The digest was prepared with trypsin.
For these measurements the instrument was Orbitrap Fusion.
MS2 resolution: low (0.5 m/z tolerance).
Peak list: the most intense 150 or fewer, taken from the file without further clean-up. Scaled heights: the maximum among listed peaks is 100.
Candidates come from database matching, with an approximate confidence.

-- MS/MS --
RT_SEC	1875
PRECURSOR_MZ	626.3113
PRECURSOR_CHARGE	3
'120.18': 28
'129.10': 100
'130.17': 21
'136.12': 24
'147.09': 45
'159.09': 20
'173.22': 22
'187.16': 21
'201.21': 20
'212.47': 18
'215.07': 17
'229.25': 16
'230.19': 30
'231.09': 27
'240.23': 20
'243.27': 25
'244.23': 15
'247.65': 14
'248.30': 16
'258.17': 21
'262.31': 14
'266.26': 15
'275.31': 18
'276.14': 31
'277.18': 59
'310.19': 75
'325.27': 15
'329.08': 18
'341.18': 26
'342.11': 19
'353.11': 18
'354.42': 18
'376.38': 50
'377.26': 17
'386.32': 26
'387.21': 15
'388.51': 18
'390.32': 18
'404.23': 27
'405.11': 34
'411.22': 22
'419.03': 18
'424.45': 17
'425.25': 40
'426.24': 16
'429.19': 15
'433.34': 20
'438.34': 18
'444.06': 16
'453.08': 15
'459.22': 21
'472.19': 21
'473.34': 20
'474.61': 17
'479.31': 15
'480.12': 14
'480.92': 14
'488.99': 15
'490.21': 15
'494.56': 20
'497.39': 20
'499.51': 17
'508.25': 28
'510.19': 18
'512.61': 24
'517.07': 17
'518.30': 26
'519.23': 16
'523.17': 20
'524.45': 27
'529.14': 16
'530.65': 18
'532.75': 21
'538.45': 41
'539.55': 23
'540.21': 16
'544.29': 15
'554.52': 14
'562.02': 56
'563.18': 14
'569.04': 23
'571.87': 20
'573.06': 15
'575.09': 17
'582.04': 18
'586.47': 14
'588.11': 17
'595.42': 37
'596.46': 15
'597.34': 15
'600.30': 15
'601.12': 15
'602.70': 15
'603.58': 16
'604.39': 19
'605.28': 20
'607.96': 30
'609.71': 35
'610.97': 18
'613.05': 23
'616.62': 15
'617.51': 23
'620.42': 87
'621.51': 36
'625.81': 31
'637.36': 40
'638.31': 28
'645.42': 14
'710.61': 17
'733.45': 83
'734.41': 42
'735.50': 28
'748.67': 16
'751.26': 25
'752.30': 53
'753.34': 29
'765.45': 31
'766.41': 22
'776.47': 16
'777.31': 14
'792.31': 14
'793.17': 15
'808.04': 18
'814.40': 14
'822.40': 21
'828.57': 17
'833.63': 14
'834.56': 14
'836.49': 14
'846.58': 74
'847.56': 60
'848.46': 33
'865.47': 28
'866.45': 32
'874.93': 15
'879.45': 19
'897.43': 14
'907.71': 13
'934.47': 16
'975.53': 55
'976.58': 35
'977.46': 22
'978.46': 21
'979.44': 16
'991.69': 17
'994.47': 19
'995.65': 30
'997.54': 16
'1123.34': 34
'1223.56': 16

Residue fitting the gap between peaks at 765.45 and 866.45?
Observed difference: 101.00. Matching residue: threonine (T). Residue mass: 101.05.

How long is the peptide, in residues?
17 residues.

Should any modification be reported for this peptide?
The answer is no.

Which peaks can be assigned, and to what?
y1 +K at 147.09 | y2 +Y at 310.19 | y3 +D at 425.25 | y4 +I at 538.45 | y5 +V at 637.36 | y6 +Q at 765.45 | y7 +T at 866.45 | y16^2 at 874.93 | b2 +QF at 276.14 | b4 +GA at 404.23 | y1-H2O at 129.10 | b2-H2O at 258.17 | precursor-H2O^3 at 620.42 | imm(F) at 120.18 | imm(Y) at 136.12

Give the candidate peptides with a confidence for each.
QFGAHNGGIETQVIDYK
Certainty: 99%

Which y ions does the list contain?
y1, y2, y3, y4, y5, y6, y7 and y16.

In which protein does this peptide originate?
Peroxisomal acyl-coenzyme A oxidase 1 (ACX1, O65202), residues 312 to 328 (shared; other genes: 4).

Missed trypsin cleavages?
None present.